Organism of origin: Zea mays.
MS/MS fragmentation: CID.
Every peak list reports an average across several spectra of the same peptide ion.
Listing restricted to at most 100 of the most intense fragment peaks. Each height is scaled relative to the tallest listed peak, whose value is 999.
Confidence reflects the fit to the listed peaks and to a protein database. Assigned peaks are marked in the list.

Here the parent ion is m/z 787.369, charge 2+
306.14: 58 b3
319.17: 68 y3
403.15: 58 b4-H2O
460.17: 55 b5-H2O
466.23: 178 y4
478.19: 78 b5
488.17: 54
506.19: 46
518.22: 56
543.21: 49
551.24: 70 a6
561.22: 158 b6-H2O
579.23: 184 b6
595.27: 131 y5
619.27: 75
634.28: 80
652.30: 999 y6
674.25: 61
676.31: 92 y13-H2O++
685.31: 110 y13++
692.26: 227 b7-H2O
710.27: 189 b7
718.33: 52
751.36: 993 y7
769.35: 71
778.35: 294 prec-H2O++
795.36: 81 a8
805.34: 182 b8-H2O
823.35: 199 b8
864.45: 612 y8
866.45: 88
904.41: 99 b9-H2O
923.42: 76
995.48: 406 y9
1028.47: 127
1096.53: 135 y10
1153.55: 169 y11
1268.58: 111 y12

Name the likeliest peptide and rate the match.
GFTDGTMIVGEFSGR (confident)

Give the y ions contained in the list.
y3, y4, y5, y6, y7, y8, y9, y10, y11, y12 and y13.

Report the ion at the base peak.
m/z: 652.30 | Ion: y6 | Description: the last 6 residues (GEFSGR), charge 1+